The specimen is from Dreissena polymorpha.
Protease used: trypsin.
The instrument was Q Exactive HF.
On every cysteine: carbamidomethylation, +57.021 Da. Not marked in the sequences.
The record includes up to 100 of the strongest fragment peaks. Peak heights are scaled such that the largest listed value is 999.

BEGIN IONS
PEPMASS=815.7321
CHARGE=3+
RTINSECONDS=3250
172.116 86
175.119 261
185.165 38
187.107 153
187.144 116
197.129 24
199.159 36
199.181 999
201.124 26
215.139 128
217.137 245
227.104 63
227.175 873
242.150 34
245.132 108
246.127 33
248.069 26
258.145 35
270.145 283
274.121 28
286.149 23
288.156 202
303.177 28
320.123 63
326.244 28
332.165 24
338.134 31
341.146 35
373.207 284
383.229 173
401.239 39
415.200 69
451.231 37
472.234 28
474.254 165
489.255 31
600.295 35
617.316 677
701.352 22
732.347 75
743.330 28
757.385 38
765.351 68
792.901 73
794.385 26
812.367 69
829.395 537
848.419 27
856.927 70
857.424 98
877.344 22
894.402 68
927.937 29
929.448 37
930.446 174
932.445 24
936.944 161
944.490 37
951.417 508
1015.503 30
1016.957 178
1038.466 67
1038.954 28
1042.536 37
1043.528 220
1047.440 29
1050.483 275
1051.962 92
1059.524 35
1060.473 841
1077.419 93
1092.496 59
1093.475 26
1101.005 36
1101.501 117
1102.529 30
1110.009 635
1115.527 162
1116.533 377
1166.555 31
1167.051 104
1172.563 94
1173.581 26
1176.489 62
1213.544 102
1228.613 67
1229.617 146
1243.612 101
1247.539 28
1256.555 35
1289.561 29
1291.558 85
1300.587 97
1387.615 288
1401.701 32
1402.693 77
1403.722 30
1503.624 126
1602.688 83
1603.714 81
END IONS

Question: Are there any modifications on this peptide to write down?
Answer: Modifications to report: none.

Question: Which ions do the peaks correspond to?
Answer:
199.181,a2
227.175,b2
1060.473,y17 2+
617.316,y4
1110.009,y18 2+
829.395,y6
175.119,y1
1043.528,y8
1016.957,y16 2+
930.446,y7
936.944,y15 2+
187.107,internal VS
215.139,internal LT
1101.501,y18-NH3 2+
187.144,internal LT-CO
245.132,y3 2+
1243.612,y10
857.424,b15 2+
1172.563,y9
1051.962,y17-NH3 2+
732.347,y5
792.901,y13 2+
856.927,y14 2+
415.200,y6 2+
812.367,y6-NH3
757.385,y12 2+
1101.005,y18-H2O 2+
600.295,y4-NH3
341.146,internal PDQ
489.255,y3
1166.555,y19 2+
927.937,y15-H2O 2+
472.234,y3-NH3
326.244,b3
303.177,y2
848.419,b15-H2O 2+
248.069,internal SC
197.129,internal LT-H2O
286.149,y2-NH3

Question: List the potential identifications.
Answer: LLVSCCQANRAELTPDQWQR
Confidence in the match: very strong, 99%
Other possibilities: -

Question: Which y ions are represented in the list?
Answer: y1, y2, y3, y4, y5, y6, y7, y8, y9, y10, y12, y13, y14, y15, y16, y17, y18 and y19.

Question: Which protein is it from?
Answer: Annexin (DPMN_036687, A0A9D4RP24), residues 151 to 170.

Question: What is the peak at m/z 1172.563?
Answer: At m/z 1172.563: y9, corresponding to the last 9 residues (ELTPDQWQR), charge 1+.

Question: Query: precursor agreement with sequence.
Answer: With a calculated m/z of 815.7302, the error comes to +2.3 ppm.